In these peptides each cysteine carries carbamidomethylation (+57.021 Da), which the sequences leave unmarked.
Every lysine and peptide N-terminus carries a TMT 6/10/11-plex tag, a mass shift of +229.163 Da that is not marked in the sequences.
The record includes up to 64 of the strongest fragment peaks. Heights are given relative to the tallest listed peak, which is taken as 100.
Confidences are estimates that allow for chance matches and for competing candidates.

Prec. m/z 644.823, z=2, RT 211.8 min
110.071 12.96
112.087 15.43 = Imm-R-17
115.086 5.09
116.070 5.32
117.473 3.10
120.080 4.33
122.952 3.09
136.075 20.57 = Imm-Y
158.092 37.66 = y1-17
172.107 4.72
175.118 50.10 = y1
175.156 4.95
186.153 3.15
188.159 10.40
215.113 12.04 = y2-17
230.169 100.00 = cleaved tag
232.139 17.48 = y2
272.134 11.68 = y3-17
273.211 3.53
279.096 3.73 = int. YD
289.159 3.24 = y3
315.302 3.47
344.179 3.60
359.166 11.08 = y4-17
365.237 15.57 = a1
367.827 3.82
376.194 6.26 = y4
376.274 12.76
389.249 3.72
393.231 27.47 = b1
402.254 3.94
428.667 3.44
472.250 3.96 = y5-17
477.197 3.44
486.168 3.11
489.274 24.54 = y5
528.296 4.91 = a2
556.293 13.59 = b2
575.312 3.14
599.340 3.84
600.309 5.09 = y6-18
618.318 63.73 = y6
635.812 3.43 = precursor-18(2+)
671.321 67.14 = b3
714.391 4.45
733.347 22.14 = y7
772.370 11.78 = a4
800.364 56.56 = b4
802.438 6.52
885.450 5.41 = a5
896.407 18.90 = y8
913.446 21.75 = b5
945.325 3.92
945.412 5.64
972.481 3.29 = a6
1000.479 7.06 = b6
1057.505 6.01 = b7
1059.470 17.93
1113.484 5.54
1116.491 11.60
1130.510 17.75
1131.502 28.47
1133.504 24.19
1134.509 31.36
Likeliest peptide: YYDELSGGR
Match confidence: confident
PTMs: only the fixed ones
Monoisotopic mass: 1287.6298 Da
Explained intensity: 72%
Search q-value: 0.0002
Species: Chlamydomonas reinhardtii
Neutral mass: 1287.631 Da

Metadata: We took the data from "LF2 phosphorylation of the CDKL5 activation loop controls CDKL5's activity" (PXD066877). The analysed material came from Chlamydomonas reinhardtii. Flagella proteins separated by SDS-PAGE, in-gel trypsin digestion, TMT 6-plex labelling, high-pH reversed-phase fractionation (8 fractions) or Fe-NTA phosphopeptide enrichment; nanoLC C18 on Q Exactive Plus or Orbitrap Fusion. The sample: method: TMT 6-plex, Q Exactive Plus. The proteins were cleaved with trypsin. Tandem mass spectra were obtained by HCD.